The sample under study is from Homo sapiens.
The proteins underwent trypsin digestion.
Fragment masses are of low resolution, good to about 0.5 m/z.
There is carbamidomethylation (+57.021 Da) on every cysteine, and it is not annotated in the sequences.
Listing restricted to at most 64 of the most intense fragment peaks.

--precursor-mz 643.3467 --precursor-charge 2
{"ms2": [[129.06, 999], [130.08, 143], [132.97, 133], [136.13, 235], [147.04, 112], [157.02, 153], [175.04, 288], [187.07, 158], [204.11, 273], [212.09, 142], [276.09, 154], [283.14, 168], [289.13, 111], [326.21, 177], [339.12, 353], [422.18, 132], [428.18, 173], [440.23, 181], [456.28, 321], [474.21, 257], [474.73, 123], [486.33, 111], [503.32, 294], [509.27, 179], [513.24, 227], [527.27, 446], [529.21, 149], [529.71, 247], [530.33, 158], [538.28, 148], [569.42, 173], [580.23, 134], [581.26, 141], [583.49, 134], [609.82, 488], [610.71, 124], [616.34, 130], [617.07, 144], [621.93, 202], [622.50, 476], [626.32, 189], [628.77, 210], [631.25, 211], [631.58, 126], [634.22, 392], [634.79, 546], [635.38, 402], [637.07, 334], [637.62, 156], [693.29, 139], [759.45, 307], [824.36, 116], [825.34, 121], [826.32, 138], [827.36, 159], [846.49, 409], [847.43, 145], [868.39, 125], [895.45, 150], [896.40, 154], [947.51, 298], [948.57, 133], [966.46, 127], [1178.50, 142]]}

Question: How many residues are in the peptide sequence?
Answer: Number of residues: 11.

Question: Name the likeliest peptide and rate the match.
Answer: [-17.0265]-QVQTSQKNTLR (99%)

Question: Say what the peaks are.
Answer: 527.27: b5, 846.49: y7, 634.22: parent-H2O²⁺, 339.12: b3, 759.45: y6, 947.51: y8, 503.32: y4, 175.04: y1, 631.25: y5, 440.23: b4, 509.27: b5-H2O, 157.02: y1-H2O, 538.28: y9²⁺, 847.43: y7+i, 948.57: y8+i, 422.18: b4-H2O

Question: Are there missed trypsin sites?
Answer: Yes; the enzyme missed 1, after K7.